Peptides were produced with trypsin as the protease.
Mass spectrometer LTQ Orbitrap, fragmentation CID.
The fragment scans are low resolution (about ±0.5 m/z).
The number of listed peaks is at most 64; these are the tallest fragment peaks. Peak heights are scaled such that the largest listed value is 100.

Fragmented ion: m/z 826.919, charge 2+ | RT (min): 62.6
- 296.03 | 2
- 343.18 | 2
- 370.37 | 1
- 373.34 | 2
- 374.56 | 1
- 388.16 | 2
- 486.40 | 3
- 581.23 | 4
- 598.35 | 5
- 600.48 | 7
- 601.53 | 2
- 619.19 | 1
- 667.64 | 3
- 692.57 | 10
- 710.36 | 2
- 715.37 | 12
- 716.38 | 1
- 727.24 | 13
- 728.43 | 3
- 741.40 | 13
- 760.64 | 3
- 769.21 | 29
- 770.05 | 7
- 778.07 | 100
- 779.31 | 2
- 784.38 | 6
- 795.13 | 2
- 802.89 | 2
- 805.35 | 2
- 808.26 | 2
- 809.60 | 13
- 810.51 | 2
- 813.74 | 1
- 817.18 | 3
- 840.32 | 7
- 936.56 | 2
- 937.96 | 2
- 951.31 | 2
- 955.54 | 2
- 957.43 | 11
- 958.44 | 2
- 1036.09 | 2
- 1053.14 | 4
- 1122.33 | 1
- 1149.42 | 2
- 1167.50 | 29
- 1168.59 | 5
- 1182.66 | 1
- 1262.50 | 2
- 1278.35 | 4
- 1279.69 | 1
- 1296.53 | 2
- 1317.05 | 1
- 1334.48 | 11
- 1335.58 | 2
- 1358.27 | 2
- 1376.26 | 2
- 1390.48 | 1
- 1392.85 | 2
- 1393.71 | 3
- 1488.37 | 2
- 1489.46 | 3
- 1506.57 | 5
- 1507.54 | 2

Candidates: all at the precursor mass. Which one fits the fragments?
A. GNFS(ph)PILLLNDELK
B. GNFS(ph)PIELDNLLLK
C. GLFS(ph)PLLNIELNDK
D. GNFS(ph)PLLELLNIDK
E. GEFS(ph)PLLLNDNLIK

Chosen: B (GNFS(ph)PIELDNLLLK). Per candidate, the matched b and y ions number 10 for A, 13 for B, 6 for C, 11 for D and 5 for E.

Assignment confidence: almost certain
Peak annotations: 388.16: b4-H3PO4, 486.40: y4, 598.35: b6-H3PO4, 600.48: y5, 601.53: y5 M+1, 667.64: y11^2, 692.57: y12-H3PO4^2, 715.37: y6, 716.38: y6 M+1, 727.24: b7-H3PO4, 728.43: b7-H3PO4 M+1, 741.40: y12^2, 778.07: precursor-H3PO4^2, 840.32: b8-H3PO4, 955.54: b9-H3PO4, 957.43: y8, 958.44: y8 M+1, 1053.14: b9, 1167.50: y10 or b10, 1334.48: y11, 1335.58: y11 M+1, 1393.71: b12, 1489.46: b13-NH3, 1506.57: b13, 1507.54: b13 M+1